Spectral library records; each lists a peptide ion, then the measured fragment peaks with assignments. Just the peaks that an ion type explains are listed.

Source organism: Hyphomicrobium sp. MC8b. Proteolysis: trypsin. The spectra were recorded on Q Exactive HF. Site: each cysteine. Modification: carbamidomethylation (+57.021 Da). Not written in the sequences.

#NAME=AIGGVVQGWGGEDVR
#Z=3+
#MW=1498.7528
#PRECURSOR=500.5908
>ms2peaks
112.087 22 (immonium R-NH3)
115.050 25 (int(GG))
129.102 175 (int(GV-CO))
143.118 699 (int(IG-CO))
157.097 77 (int(GV))
158.092 75 (y1-NH3+)
159.091 415 (immonium W)
171.112 184 (int(IG))
175.119 303 (y1+)
186.086 42 (int(QG))
214.118 255 (int(GGV))
242.149 81 (b3+)
257.160 97 (y2-NH3+)
274.187 1000 (y2+)
285.156 212 (int(VQG))
327.202 27 (int(VVQ))
359.117 43 (int(GGED))
384.223 93 (int(GVVQ))
389.212 77 (y3+)
398.234 42 (b5+)
575.276 124 (y5+)
632.300 395 (y6+)
818.379 82 (y7+)
875.400 246 (y8+)
986.435 86 (y9-NH3+)
1003.450 28 (y9+)
Estimated probability: 99%

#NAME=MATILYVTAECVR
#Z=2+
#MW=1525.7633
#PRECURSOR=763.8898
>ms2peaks
133.043 40 (immonium C(cam))
136.076 173 (immonium Y)
158.093 44 (y1-NH3+)
173.092 125 (int(AT))
175.090 167 (a2+)
175.119 379 (y1+)
187.144 263 (int(TI-CO))
197.129 79 (int(TI-H2O))
199.180 76 (int(IL-CO))
201.123 76 (int(VT))
203.085 249 (b2+)
215.139 205 (int(TI))
227.175 100 (int(IL))
260.107 94 (int(CV))
274.187 36 (y2+)
277.153 89 (int(LY))
286.122 629 (b3-H2O+)
290.079 37 (int(EC))
304.132 382 (b3+)
310.211 47 (int(TIL-H2O))
328.222 90 (int(TIL))
361.116 33 (int(AEC))
399.206 199 (b4-H2O+)
399.259 33 (int(ATIL))
434.220 143 (y3+)
563.258 103 (y4+)
634.297 220 (y5+)
735.344 530 (y6+)
834.413 571 (y7+)
997.476 1000 (y8+)
1110.561 724 (y9+)
1223.636 111 (y10+)
Estimated probability: 99%

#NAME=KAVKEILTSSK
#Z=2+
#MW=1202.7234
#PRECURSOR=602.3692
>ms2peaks
84.081 772 (immonium K-NH3)
129.102 1000 (y1-H2O+)
130.087 93 (y1-NH3+)
147.113 231 (y1+)
234.145 89 (y2+)
422.226 83 (y4+)
535.302 89 (y5+)
777.437 142 (y7+)
1004.586 85 (y9+)
Estimated probability: 99%

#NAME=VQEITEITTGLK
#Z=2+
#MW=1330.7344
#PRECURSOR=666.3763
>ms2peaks
101.071 68 (immonium Q)
129.102 334 (y1-H2O+)
130.087 103 (y1-NH3+)
147.113 247 (y1+)
185.092 39 (int(TT-H2O))
197.129 104 (int(IT-H2O))
200.140 70 (a2+)
203.102 36 (int(TT))
211.108 494 (b2-NH3+)
213.087 127 (int(TE-H2O))
215.139 194 (int(IT))
228.134 1000 (b2+)
230.113 39 (int(QE-CO))
231.098 199 (int(TE))
240.098 114 (int(QE-H2O))
258.108 250 (int(QE))
260.197 75 (y2+)
317.219 233 (y3+)
326.170 180 (int(EIT-H2O))
340.149 90 (b3-NH3+)
344.183 165 (int(EIT))
357.177 444 (b3+)
373.206 37 (int(ITTG))
418.265 330 (y4+)
445.229 71 (int(TEIT))
473.225 119 (int(EITE))
519.314 461 (y5+)
607.836 117 (y11-H2O++)
632.402 233 (y6+)
761.438 193 (y7+)
862.489 469 (y8+)
975.574 255 (y9+)
1104.614 350 (y10+)
1215.646 37 (y11-NH3+)
1216.642 39 (y11-NH3+ isotope)
Estimated probability: 99%

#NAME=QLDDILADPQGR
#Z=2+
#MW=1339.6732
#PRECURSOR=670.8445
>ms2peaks
101.071 34 (a1+)
175.119 44 (y1+)
201.123 16 (int(LD-CO))
214.155 145 (a2+)
224.139 50 (b2-H2O+)
225.123 70 (b2-NH3+)
226.118 49 (int(PQ))
229.119 11 (int(LD))
231.061 52 (int(DD))
232.140 30 (y2+)
242.149 32 (b2+)
339.167 61 (b3-H2O+)
340.149 72 (b3-NH3+)
344.145 51 (int(LDD))
357.175 10 (b3+)
439.238 34 (y4-H2O+)
440.226 61 (y4-NH3+)
454.193 132 (b4-H2O+)
455.178 147 (b4-NH3+)
457.251 1000 (y4+)
472.202 15 (b4+)
567.274 29 (b5-H2O+)
568.260 11 (b5-NH3+)
572.277 36 (y5+)
643.315 96 (y6+)
756.401 161 (y7+)
866.422 13 (b8-H2O+)
869.486 63 (y8+)
984.503 36 (y9+)
1099.535 93 (y10+)
Estimated probability: 99%